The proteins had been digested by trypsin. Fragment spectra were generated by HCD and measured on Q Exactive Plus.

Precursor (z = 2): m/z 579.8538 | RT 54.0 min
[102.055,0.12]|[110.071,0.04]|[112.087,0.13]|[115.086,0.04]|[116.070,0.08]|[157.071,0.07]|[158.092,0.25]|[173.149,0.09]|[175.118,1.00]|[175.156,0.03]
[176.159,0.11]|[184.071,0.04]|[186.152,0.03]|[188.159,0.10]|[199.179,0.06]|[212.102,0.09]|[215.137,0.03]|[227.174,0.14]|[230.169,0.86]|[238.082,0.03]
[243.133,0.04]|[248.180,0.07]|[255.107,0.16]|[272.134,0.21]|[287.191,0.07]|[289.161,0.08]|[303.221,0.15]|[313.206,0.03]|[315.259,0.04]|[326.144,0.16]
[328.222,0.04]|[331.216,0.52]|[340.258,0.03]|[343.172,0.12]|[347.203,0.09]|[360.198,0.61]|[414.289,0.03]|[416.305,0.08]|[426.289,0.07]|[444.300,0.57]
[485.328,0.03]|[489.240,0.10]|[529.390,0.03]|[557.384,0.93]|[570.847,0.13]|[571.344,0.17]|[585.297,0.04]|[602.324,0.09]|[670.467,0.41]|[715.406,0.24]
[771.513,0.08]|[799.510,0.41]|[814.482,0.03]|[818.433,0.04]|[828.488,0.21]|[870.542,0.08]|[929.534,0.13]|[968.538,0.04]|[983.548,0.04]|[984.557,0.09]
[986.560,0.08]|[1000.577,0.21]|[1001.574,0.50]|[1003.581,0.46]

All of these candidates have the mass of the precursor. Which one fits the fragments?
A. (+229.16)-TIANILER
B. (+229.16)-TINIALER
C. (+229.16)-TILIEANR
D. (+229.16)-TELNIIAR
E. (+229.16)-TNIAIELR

C, which is (+229.16)-TILIEANR. Matched b and y fragment ions: 5 for A, 5 for B, 13 for C, 3 for D and 3 for E.

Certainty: 99%
Ion assignments: 102.055 is imm(E) | 112.087 is imm(R-NH3) | 158.092 is y1-NH3 | 175.118 is y1 | 199.179 is internal IL-CO | 215.137 is internal IE-CO | 227.174 is internal IL | 230.169 is intact tag | 243.133 is internal IE | 272.134 is y2-NH3 | 289.161 is y2 | 303.221 is a1 | 331.216 is b1 | 340.258 is internal ILI | 343.172 is y3-NH3 | 360.198 is y3 | 416.305 is a2 | 426.289 is b2-H2O | 444.300 is b2 | 489.240 is y4 | 529.390 is a3 | 557.384 is b3 | 570.847 is precursor-H2O^2 | 571.344 is precursor-NH3^2 | 585.297 is y5-NH3 | 602.324 is y5 | 670.467 is b4 | 715.406 is y6 | 771.513 is a5 | 799.510 is b5 | 828.488 is y7 | 870.542 is b6